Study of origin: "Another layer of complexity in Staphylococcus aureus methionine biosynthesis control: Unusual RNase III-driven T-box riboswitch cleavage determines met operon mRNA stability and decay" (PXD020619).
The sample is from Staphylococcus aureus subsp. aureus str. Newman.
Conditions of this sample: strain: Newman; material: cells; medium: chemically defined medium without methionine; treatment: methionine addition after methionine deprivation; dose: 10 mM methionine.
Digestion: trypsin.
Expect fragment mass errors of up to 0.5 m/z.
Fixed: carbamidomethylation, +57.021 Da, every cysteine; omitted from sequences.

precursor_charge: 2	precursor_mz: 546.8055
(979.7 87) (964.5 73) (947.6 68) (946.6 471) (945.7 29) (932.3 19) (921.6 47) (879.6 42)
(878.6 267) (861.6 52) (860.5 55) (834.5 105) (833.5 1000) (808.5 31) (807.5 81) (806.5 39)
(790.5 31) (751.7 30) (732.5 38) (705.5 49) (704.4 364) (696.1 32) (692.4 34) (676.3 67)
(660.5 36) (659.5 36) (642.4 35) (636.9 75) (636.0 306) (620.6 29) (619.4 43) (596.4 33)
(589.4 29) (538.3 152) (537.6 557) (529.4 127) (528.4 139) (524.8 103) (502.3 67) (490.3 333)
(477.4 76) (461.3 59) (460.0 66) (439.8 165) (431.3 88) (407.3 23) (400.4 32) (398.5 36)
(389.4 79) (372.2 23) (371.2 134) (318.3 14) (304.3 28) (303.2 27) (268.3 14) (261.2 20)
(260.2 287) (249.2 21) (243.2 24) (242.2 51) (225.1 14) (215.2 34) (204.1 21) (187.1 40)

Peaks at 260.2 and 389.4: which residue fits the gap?
Measured gap 129.2 versus residue mass 129.0: a match to glutamate (E).

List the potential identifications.
ITAFRDELK
Reliability: 0.99
Could also be: none

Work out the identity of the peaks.
833.5 b7 | 537.6 p-H2O(2+) | 946.6 b8 | 704.4 b6 | 490.3 y8(2+) | 260.2 y2 | 878.6 y7 | 439.8 y7(2+) | 371.2 y3-H2O | 834.5 b7+i | 979.7 y8 | 807.5 y6 | 389.4 y3 | 947.6 b8+i | 860.5 y7-H2O | 242.2 y2-H2O | 705.5 b6+i | 879.6 y7+i | 660.5 y5 | 642.4 y5-H2O | 215.2 b2 | 790.5 y6-NH3 | 808.5 y6+i | 589.4 b5 | 268.3 b3-H2O

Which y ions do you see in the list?
y2, y3, y5, y6, y7 and y8.

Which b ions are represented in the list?
b2, b5, b6, b7 and b8.

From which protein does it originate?
Haloacid dehalogenase-like hydrolase (NWMN_2054, A0A0H3K9Q4), residues 175 to 183.